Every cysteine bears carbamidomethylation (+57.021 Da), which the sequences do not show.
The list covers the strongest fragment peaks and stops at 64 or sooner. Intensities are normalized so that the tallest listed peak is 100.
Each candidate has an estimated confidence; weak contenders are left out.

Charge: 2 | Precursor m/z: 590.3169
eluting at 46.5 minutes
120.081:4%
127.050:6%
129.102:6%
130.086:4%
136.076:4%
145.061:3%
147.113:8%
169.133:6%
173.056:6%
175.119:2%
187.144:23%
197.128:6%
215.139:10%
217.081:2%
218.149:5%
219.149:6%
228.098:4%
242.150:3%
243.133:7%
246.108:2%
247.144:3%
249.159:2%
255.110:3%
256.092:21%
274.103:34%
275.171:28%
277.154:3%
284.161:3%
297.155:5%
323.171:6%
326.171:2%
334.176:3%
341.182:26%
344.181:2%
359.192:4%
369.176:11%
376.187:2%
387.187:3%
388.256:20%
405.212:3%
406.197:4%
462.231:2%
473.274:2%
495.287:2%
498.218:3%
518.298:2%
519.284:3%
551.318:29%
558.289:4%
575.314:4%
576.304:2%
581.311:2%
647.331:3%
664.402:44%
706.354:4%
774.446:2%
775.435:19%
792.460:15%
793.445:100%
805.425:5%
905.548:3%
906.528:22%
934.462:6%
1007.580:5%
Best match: GDTIQ[+0.9840]LYLGAK
Match confidence: 99%
Modified residues: deamidation on Q5; Formula: C53H86N12O18; Mass error: +0.8 ppm; Explained intensity: 75%; From protein: BPI fold-containing family B member 1 (BPIFB1, Q8TDL5)
Peak annotations:
120.081:4% = none
127.050:6% = none
129.102:6% = y1-H2O
130.086:4% = y1-NH3
136.076:4% = imm Y
145.061:3% = a2
147.113:8% = y1
169.133:6% = none
173.056:6% = b2
175.119:2% = none
187.144:23% = internal TI-CO
197.128:6% = internal TI-H2O
215.139:10% = internal TI
217.081:2% = internal DT
218.149:5% = y2
219.149:6% = none
228.098:4% = none
242.150:3% = internal LGA
243.133:7% = internal IQ[+0.9840]
246.108:2% = a3
247.144:3% = none
249.159:2% = internal LY-CO
255.110:3% = none
256.092:21% = b3-H2O
274.103:34% = b3
275.171:28% = y3
277.154:3% = internal LY
284.161:3% = none
297.155:5% = none
323.171:6% = none
326.171:2% = internal TIQ[+0.9840]-H2O
334.176:3% = internal YLG
341.182:26% = none
344.181:2% = internal TIQ[+0.9840]
359.192:4% = a4
369.176:11% = b4-H2O
376.187:2% = none
387.187:3% = b4
388.256:20% = y4
405.212:3% = internal YLGA
406.197:4% = internal Q[+0.9840]LY
462.231:2% = none
473.274:2% = none
495.287:2% = y9-H2O++
498.218:3% = b5-H2O
518.298:2% = none
519.284:3% = internal IQ[+0.9840]LY
551.318:29% = y5
558.289:4% = none
575.314:4% = none
576.304:2% = none
581.311:2% = precursor-H2O++
647.331:3% = none
664.402:44% = y6
706.354:4% = none
774.446:2% = none
775.435:19% = none
792.460:15% = none
793.445:100% = y7
805.425:5% = none
905.548:3% = none
906.528:22% = y8
934.462:6% = none
1007.580:5% = y9

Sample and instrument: In terms of species, the sample is from Homo sapiens. The protein sample was treated with trypsin for digestion. Ion dissociation was performed by HCD.